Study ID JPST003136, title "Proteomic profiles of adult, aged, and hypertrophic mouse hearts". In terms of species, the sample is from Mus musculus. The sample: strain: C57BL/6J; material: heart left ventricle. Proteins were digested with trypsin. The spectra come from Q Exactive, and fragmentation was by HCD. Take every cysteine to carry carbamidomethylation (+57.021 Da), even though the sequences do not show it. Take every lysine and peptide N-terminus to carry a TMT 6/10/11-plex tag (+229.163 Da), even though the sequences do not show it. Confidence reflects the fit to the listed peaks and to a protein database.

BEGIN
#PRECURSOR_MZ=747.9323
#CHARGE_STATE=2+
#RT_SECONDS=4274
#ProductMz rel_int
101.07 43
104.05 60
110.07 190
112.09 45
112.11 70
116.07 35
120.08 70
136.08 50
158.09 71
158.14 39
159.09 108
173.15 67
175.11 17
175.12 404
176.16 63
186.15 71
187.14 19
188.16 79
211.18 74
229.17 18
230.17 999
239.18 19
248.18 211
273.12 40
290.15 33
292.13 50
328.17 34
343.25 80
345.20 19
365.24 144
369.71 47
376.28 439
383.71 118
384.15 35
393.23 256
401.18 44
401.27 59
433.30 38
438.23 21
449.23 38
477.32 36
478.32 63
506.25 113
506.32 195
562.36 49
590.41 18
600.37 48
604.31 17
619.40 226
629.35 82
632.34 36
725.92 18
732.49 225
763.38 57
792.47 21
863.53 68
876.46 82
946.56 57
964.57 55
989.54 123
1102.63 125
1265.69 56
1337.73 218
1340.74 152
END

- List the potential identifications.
    YIILMTLQDR | confident

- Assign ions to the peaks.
  175.12 y1+, 290.15 y2+, 632.34 y5+, 763.38 y6+, 876.46 y7+, 989.54 y8+, 1102.63 y9+, 393.23 b1+, 506.32 b2+, 619.40 b3+, 732.49 b4+, 863.53 b5+, 964.57 b6+, 158.09 y1-NH3+, 273.12 y2-NH3+, 401.18 y3-NH3+, 946.56 b6-H2O+, 365.24 a1+, 478.32 a2+, 101.07 immonium Q, 104.05 immonium M, 112.09 immonium R-NH3, 136.08 immonium Y, 230.17 cleaved tag

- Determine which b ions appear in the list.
  b1, b2, b3, b4, b5 and b6.

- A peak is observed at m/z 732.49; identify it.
  Assignment for m/z 732.49: b4+, i.e. the first 4 residues (YIIL), charge 1+.